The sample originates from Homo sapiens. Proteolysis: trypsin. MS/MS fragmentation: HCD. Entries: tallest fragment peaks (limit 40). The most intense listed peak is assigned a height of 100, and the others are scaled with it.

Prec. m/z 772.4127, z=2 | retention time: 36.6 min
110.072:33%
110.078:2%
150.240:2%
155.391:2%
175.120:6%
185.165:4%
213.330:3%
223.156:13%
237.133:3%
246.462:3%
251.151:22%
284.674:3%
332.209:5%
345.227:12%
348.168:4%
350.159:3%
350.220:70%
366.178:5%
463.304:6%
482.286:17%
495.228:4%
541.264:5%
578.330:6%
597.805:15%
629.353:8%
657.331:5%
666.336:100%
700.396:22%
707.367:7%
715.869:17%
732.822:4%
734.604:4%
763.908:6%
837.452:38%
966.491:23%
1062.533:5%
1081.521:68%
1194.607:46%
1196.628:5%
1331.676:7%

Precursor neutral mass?
1542.811 Da. Working: subtract the proton mass 1.00728 from the m/z, then multiply by 2.

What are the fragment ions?
175.120 = y1, 345.227 = y3, 482.286 = y4, 629.353 = y5, 700.396 = y6, 837.452 = y7, 966.491 = y8, 1081.521 = y9, 541.264 = y9^2+, 1194.607 = y10, 597.805 = y10^2+, 1331.676 = y11, 666.336 = y11^2+, 715.869 = y12^2+, 350.220 = b3, 463.304 = b4, 578.330 = b5, 707.367 = b6, 1062.533 = b9, 657.331 = y11-18^2+, 332.209 = b3-18, 185.165 = a2, 763.908 = p-17^2+, 223.156 = int. HL-28, 251.151 = int. HL, 366.178 = int. HLD, 110.072 = imm H

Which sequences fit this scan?
LVHLDEHAFHGLR
Certainty: firm

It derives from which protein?
Amphoterin-induced protein 3 (AMIGO3, Q86WK7), residues 145 to 157.

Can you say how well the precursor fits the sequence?
That is an error of +3.4 ppm, since the calculated m/z is 772.4100.